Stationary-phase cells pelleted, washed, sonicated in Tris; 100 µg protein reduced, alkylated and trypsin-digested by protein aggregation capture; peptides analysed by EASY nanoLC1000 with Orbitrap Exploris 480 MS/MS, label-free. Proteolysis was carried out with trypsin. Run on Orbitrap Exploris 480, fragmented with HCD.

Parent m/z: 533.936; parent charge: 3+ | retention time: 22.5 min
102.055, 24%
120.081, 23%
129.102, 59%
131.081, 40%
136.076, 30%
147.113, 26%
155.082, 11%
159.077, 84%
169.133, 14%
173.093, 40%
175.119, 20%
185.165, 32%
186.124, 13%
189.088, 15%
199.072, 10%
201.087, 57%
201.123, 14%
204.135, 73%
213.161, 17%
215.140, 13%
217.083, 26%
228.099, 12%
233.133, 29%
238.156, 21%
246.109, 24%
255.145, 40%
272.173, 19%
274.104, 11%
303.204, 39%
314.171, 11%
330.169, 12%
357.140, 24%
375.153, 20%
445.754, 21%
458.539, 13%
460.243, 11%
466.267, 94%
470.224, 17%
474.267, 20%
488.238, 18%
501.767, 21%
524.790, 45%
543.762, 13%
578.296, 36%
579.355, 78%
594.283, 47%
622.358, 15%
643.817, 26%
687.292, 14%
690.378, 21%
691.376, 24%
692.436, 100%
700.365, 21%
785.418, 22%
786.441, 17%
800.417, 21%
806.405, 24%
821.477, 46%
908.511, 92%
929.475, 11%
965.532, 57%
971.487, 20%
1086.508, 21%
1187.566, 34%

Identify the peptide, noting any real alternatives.
1) AEIVTDGEYFEKAK: 99%

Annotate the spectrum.
m/z 147.11: y1
m/z 622.36: y5
m/z 785.42: y6
m/z 971.49: y8
m/z 1086.51: y9
m/z 543.76: y9(2+)
m/z 1187.57: y10
m/z 594.28: y10(2+)
m/z 643.82: y11(2+)
m/z 700.37: y12(2+)
m/z 201.09: b2
m/z 314.17: b3
m/z 129.10: y1-H2O
m/z 201.12: y2-NH3
m/z 173.09: a2
m/z 274.10: internal-TDG
m/z 102.06: imm(E)
m/z 120.08: imm(F)
m/z 136.08: imm(Y)
Likely interfering peptide: TGSELIYVGK, charge 2, m/z 533.80; its peaks: b2 159.08, y2 204.14, b3 246.11, y3 303.20, b4 375.15, y4 466.27, b5 488.24, y5 579.36, y6 692.44, y7 821.48, y8 908.51, y9 965.53